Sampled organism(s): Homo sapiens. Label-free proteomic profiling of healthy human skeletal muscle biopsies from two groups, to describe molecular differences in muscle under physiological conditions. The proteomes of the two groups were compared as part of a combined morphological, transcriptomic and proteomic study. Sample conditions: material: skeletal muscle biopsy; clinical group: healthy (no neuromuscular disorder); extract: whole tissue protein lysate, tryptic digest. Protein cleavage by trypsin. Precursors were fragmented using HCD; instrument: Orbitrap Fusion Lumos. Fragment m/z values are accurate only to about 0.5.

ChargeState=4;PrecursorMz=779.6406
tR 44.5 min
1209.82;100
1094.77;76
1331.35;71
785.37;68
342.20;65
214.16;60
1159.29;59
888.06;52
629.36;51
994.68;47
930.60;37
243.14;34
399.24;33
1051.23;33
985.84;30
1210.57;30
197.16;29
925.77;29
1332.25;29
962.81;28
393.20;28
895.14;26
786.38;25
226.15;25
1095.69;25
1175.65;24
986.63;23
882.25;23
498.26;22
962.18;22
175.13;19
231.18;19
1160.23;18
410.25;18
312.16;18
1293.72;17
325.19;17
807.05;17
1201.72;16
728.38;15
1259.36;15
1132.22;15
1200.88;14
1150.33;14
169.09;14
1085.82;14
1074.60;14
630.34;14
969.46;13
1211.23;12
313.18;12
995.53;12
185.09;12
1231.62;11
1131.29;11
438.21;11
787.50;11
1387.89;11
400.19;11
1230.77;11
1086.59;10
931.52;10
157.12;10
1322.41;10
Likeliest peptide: VNQIGSVTESIQACKLAQSNGW(+15.99)GVMVSHR
Match confidence: 98%
Mods: oxidation on W22 | Precursor error: -0.2 ppm | Cleavages seen: 18 of 28 | Protein's organism: Homo sapiens | Precursor neutral mass: 3114.533 Da | Order not fixed by the main ion series: V1-N2, G5-S6, C14-W22
Peak identities: y22(2+) 1209.82; y20(2+) 1094.77; y25(2+) 1331.35; y7 785.37; b3 342.20; b2 214.16; y21(2+) 1159.29; y25(3+) 888.06; y5 629.36; y18(2+) 994.68; y17(2+) 930.60; y3 399.24; y19(2+) 1051.23; b2-NH3 197.16; y26(3+) 925.77; y7(2+) 393.20; y16(2+) 895.14; y7 isotope 786.38; y4 498.26; y1 175.13; y2 312.16; y24-H2O(2+) 1293.72; b3-NH3 325.19; y22(3+) 807.05; y6 728.38; y23(2+) 1259.36; y5 isotope 630.34; y8-H2O 969.46; b4-NH3 438.21; y26(2+) 1387.89; y3 isotope 400.19